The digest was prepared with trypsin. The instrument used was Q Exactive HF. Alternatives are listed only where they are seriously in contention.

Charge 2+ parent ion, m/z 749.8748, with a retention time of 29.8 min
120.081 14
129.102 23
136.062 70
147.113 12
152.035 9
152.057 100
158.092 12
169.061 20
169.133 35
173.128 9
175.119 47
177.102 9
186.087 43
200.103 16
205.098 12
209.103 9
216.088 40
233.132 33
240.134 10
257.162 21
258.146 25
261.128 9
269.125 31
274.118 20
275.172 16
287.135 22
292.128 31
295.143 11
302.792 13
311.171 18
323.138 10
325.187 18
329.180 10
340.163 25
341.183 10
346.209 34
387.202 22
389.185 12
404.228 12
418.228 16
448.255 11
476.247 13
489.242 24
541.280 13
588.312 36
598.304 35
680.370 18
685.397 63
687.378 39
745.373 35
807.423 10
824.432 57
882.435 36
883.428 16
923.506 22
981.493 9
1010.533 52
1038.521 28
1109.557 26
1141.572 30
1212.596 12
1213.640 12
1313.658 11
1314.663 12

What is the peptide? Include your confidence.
{"GQTAMSVHVVQGER": 0.99}

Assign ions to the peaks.
| m/z | ion |
|---|---|
| 175.119 | y1 |
| 489.242 | y4 |
| 588.312 | y5 |
| 687.378 | y6 |
| 824.432 | y7 |
| 923.506 | y8 |
| 1010.533 | y9 |
| 1141.572 | y10 |
| 1212.596 | y11 |
| 1313.658 | y12 |
| 186.087 | b2 |
| 287.135 | b3 |
| 598.304 | b12^2 |
| 807.423 | y7-NH3 |
| 169.061 | b2-NH3 |
| 269.125 | b3-H2O |
| 340.163 | b4-H2O |
| 158.092 | a2 |
| 389.185 | AMSV internal |
| 1314.663 | y12 13C |

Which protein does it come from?
Chaperone protein HscA (hscA, B4EZU4, Proteus mirabilis), residues 429 to 442.

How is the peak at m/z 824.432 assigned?
The peak at m/z 824.432 is assigned to y7, which represents the last 7 residues (HVVQGER), charge 1+.